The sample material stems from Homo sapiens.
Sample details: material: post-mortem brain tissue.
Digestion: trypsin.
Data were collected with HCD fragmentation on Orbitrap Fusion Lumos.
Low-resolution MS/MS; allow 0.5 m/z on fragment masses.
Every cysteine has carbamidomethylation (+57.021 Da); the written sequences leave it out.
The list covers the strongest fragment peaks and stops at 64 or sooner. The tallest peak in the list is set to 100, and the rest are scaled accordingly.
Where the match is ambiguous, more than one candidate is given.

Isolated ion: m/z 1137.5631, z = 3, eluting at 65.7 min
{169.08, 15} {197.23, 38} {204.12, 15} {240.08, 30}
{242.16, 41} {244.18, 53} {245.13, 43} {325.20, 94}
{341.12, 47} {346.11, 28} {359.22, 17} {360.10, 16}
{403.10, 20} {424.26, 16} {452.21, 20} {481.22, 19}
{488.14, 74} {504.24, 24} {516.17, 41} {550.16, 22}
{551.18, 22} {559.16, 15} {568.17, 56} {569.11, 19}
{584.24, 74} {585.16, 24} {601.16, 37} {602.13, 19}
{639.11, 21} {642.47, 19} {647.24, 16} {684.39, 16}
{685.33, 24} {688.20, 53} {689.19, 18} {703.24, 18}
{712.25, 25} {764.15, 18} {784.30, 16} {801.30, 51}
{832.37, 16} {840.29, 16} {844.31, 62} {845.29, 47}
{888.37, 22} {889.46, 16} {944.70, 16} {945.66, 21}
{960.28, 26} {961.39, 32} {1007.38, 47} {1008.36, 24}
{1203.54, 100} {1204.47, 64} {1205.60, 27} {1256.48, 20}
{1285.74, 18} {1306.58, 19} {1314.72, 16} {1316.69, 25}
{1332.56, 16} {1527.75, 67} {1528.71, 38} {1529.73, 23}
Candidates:
1. (-17.03)-QQLQSPFEGQEIPM(+15.99)TGIPVQPVYPYPQDPK: 0.90
Mods: cyclisation to pyroglutamate on the N-terminus and oxidation on M14
Formula: C156H232N36O48S
Calculated mass: 3409.6540 Da
Matched intensity: 47%
Cleavages seen: 11 of 29
Source protein: Protein shisa-4 (SHISA4, Q96DD7)
Species: Homo sapiens
Explained peaks: y2 = 244.18, y3 = 359.22, y5 = 584.24, y7 = 844.31, y8 = 1007.38, y8²⁺ = 504.24, y10 = 1203.54, y13 = 1527.75, b2 = 240.08, b4 = 481.22, b5 = 568.17, b24²⁺ = 1332.56, y3-H2O = 341.12, b5-H2O = 550.16, b5-NH3 = 551.18, b6-H2O = 647.24, a3 = 325.20, a7 = 784.30, b5 isotope = 569.11, y5 isotope = 585.16, y8 isotope = 1008.36, y10 isotope = 1204.47, y13 isotope = 1528.71